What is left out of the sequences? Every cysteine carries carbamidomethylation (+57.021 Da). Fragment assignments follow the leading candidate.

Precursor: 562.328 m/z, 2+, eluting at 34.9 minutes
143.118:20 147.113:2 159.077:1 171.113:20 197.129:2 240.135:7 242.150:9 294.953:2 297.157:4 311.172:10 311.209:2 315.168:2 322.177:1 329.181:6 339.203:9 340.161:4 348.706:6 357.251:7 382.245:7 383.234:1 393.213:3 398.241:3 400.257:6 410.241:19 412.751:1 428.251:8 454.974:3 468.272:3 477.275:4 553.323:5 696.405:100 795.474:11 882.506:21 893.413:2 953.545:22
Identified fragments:
y(1) +K	147.113
y(3) +PL	357.251
y(6) +PNQ	696.405
y(6)++	348.706
y(7) +V	795.474
y(7)++	398.241
y(8) +S	882.506
y(9) +A	953.545
y(9)++	477.275
b(2) +GI	171.113
b(3) +A	242.150
b(4) +S	329.181
b(5) +V	428.251
b(4)-H2O	311.172
b(5)-H2O	410.241
a(2)	143.118
a(5)	400.257
parent-H2O++	553.323
internal AS	159.077
internal VP	197.129
internal QPL	339.203
internal PNQ	340.161
Proposed sequence: GIASVPNQPLK (confidence 99%)
Theoretical neutral mass: 1122.6397 Da; Share of listed intensity explained: 88%; Cleavages seen: 6 of 10; Protein: Probable ATP-dependent RNA helicase DDX20 (DDX20, Q9UHI6); Protein positions: 463-473; Protein's organism: Homo sapiens

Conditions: Source organism: Homo sapiens. Fragmentation | HCD.